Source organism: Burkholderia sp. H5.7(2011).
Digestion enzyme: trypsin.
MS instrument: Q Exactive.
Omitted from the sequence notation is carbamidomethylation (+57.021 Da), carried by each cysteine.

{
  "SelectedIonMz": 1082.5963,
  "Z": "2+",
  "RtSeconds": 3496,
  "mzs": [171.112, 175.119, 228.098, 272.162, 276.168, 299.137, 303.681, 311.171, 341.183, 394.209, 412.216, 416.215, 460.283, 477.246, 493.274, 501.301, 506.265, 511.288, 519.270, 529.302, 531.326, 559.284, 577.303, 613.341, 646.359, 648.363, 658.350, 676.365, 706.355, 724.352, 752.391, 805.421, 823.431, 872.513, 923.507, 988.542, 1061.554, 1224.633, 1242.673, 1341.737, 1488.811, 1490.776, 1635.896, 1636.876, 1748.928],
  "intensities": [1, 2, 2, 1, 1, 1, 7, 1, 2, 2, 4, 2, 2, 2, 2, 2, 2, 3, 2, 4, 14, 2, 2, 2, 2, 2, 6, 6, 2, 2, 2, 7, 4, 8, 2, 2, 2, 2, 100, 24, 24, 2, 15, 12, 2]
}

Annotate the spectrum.
mz,ion
175.119,y1 +R
276.168,y2 +T
460.283,y4 +LA
531.326,y5 +A
646.359,y6 +D
872.513,y8 +LL
1242.673,y12
1341.737,y13 +V
1488.811,y14 +F
1635.896,y15 +F
1748.928,y16 +L
171.112,b2 +AV
272.162,b3 +T
416.215,b5 +GS
529.302,b6 +L
676.365,b7 +F
823.431,b8 +F
988.542,y19-18(2+)
311.171,b4-18
511.288,b6-18
658.350,b7-18
805.421,b8-18
501.301,a6

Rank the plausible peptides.
AVTGSLFFVPSADLLDALATR
Conf.: 0.90

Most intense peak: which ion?
m/z 1242.673 is due to y12, that is, the last 12 residues (PSADLLDALATR), charge 1+.

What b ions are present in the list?
b2, b3, b5, b6, b7 and b8.

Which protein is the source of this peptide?
Peroxidase (WJ35_17935, A0A1B4LID0, Burkholderia ubonensis), residues 300 to 320 (other genes whose proteins hold it: 13).

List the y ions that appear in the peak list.
y1, y2, y4, y5, y6, y8, y12, y13, y14, y15 and y16.